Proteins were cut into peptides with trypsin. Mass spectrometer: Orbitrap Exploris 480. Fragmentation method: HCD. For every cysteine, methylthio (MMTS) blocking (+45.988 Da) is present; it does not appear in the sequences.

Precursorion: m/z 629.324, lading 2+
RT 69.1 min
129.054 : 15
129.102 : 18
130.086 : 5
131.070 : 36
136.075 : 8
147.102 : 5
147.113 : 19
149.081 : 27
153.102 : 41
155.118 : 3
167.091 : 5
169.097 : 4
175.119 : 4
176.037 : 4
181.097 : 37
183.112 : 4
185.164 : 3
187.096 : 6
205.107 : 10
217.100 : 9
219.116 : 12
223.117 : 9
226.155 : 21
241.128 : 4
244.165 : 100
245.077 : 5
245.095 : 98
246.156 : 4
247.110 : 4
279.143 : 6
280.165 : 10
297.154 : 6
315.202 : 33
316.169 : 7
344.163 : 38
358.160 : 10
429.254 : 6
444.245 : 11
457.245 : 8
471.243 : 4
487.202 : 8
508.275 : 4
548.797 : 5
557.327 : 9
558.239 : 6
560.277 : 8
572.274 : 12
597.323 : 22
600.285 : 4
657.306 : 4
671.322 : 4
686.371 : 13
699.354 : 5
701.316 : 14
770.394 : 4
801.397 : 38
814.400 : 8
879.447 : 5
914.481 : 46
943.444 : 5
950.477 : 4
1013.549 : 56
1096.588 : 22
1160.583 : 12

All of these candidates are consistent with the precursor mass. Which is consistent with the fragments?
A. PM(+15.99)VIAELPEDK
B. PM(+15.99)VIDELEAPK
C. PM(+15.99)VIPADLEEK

Choose B, PM(+15.99)VIDELEAPK. Count of matched b and y ions: 8 for A, 17 for B and 8 for C.

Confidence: confident, 99%
Matched peaks: y1 147.113, y2 244.165, y3 315.202, y4 444.245, y5 557.327, y6 686.371, y7 801.397, y8 914.481, y9 1013.549, y10 1160.583, b2 245.095, b3 344.163, b4 457.245, b5 572.274, b6 701.316, b7 814.400, b8 943.444, y1-H2O 129.102, y1-NH3 130.086, y2-H2O 226.155, y10-CH4SO 1096.588, b2-CH4SO 181.097, b3-CH4SO 280.165, b5-CH4SO 508.275, b8-CH4SO 879.447, b9-CH4SO 950.477, a2 217.100, a3 316.169, a4 429.254, precursor-CH4SO²⁺ 597.323, int. AP 169.097, int. M(+15.99)V-CO 219.116, int. DE 245.077, int. M(+15.99)V 247.110, int. IDE 358.160, int. IDEL 471.243, int. DELE 487.202